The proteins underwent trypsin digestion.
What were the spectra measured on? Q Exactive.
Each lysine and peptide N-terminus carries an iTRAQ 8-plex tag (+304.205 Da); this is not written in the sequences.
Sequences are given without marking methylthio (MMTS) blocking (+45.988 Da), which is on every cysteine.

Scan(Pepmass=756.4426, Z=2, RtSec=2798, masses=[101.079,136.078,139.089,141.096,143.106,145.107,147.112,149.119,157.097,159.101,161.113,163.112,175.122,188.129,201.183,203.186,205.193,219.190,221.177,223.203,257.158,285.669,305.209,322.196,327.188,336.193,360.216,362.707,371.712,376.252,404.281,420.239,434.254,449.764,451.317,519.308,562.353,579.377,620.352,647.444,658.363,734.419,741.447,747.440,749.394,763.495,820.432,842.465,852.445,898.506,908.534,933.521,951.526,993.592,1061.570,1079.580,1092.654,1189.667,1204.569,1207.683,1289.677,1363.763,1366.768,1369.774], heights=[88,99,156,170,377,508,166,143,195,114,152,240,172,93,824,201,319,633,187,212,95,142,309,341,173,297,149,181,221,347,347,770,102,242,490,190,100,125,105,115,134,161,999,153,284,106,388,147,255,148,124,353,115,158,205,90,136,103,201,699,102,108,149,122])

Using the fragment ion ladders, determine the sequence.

The precursor ion at m/z 756.4426 carries charge 2+, so its neutral mass is 1510.871 Da.

y series, reading in from the C-terminus, initial value water plus a proton (19.018):
y1 451.317: +432.299 = K(+304.21)
y2 579.377: +128.060 = Q
y4 763.495: +184.118 = a gap that may be A + L/I (this step gives no order)
y6 993.592: +230.097 = a gap that may be E + T, or M + V (this step gives no order)
y7 1092.654: +99.062 = V
From: last y ion; to: whole peptide (MH+); difference: 419.22 = D with the terminal +304.21

Take a proton (1.007) as the start and read the b series from the N-terminus:
b1 420.239: +419.232 = D with the terminal +304.21
b2 519.308: +99.069 = V
b3 620.352: +101.044 = T
b4 749.394: +129.042 = E
b5 820.432: +71.038 = A
b6 933.521: +113.089 = L/I
b7 1061.570: +128.049 = Q
Whole peptide (MH+, less water) minus the last b ion: 432.30 = K(+304.21)

Match = DVTEAIQK, mass (calc.) = 1510.882 Da. Note that the steps do not separate L from I.

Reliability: high, 90%
Assigned peaks:
420.239,b1+
451.317,y1+
820.432,b5+
933.521,b6+
749.394,b4+
1061.570,b7+
519.308,b2+
993.592,y6+
747.440,parent-H2O++
1092.654,y7+
579.377,y2+
763.495,y4+
620.352,b3+
562.353,y2-NH3+